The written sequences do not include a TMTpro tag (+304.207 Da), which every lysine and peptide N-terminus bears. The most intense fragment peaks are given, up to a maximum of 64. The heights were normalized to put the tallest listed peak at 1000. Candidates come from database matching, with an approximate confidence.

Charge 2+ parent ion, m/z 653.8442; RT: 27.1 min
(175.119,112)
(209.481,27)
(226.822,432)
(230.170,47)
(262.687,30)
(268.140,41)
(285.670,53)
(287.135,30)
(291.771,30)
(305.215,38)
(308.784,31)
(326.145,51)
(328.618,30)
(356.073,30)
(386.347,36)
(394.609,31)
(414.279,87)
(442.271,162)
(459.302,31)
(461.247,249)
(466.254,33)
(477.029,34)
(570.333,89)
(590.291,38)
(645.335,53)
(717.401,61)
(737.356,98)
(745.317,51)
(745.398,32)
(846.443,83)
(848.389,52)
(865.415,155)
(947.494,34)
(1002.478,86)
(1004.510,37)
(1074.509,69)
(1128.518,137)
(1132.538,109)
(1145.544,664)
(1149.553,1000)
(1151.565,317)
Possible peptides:
1. HQFETGQR, 0.99
Mods: only the fixed ones | Share of listed intensity explained: 29% | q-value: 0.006 | Residues the ladder does not order: none
Annotation:
(175.119,112) = y1
(209.481,27) = ?
(226.822,432) = ?
(230.170,47) = ?
(262.687,30) = ?
(268.140,41) = ?
(285.670,53) = ?
(287.135,30) = y5-NH3++
(291.771,30) = ?
(305.215,38) = whole tag
(308.784,31) = ?
(326.145,51) = ?
(328.618,30) = ?
(356.073,30) = ?
(386.347,36) = ?
(394.609,31) = ?
(414.279,87) = a1
(442.271,162) = b1
(459.302,31) = ?
(461.247,249) = y4
(466.254,33) = ?
(477.029,34) = ?
(570.333,89) = b2
(590.291,38) = y5
(645.335,53) = prec-NH3++
(717.401,61) = b3
(737.356,98) = y6
(745.317,51) = ?
(745.398,32) = ?
(846.443,83) = b4
(848.389,52) = y7-NH3
(865.415,155) = y7
(947.494,34) = b5
(1002.478,86) = ?
(1004.510,37) = b6
(1074.509,69) = ?
(1128.518,137) = ?
(1132.538,109) = ?
(1145.544,664) = ?
(1149.553,1000) = ?
(1151.565,317) = ?

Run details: Digestion: trypsin. The experiment used Orbitrap Fusion Lumos as its mass spectrometer.